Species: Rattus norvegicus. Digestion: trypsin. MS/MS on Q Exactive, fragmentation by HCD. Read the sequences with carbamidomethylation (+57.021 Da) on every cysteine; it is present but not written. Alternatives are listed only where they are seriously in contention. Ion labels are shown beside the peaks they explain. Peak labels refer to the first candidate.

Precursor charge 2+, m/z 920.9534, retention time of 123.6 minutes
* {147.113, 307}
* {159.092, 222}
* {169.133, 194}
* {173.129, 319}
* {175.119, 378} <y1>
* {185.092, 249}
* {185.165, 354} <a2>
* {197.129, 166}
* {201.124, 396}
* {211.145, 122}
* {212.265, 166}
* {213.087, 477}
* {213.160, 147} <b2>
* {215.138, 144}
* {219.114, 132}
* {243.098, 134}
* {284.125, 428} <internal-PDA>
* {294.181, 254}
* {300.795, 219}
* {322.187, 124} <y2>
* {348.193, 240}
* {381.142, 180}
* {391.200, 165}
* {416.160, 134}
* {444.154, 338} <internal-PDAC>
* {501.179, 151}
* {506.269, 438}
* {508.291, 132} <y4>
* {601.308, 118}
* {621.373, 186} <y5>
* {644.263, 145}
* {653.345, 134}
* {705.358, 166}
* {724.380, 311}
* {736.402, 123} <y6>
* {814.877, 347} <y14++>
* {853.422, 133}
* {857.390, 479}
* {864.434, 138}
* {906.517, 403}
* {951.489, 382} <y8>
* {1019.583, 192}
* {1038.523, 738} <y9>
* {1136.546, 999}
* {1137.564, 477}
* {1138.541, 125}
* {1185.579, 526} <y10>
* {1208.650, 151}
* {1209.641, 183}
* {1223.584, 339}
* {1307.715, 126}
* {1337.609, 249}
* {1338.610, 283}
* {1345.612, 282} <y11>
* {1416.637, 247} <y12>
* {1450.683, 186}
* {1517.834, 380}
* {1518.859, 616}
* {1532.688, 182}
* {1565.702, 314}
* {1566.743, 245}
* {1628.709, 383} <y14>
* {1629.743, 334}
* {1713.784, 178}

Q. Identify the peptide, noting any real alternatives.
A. LVPDACFSSQDLSVFR (0.99)
Likely co-fragmented peptide: KFDLNSPWEAFPAYR (2+), giving b3 391.200, y4 506.269, y5 653.345, b6 705.358, y6 724.380, y7 853.422, y9 1136.546, y10 1223.584